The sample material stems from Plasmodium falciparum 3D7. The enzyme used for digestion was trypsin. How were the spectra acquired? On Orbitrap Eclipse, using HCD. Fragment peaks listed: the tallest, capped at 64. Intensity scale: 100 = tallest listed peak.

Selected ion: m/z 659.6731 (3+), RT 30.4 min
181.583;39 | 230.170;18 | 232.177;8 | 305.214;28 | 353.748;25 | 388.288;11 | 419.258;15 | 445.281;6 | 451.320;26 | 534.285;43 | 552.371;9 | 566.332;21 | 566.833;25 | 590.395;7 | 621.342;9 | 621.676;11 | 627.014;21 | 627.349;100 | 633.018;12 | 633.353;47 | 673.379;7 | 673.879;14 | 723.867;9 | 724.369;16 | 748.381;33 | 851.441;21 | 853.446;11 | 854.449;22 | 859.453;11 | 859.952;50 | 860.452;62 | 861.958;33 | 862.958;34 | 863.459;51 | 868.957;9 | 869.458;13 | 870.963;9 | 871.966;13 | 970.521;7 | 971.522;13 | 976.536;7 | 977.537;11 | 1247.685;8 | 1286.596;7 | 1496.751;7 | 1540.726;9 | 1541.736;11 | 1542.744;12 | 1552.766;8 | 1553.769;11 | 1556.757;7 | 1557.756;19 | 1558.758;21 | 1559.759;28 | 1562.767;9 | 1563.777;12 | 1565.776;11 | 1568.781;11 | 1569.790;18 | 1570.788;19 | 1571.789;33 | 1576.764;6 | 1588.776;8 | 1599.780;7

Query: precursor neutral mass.
The value is 1975.997 Da, the product of (m/z − 1.00728) and 3.

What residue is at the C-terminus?
Lysine, symbol K.

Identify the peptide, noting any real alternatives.
- [TMTpro]-NDVDNQNS[Phospho]VRK[TMTpro] - very strong, 99%

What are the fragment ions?
451.320 (y1) | 353.748 (y3(2+)) | 1558.758 (y10) | 419.258 (b1) | 534.285 (b2) | 633.353 (b3) | 748.381 (b4) | 590.395 (y2-17) | 445.281 (y5-98(2+)) | 566.332 (y7-98(2+)) | 673.379 (y9-98(2+)) | 1541.736 (y10-17) | 627.014 (p-98(3+)) | 305.214 (tag ion) | 566.833 (y7-98(2+) 13C) | 1542.744 (y10-17 13C) | 1559.759 (y10 13C)

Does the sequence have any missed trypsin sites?
1 found, after R10.

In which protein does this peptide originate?
Uncharacterized protein (PF3D7_1308400, C0H5A6), residues 3019 to 3029.

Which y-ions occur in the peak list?
y1, y3 and y10.

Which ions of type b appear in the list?
b1, b2, b3 and b4.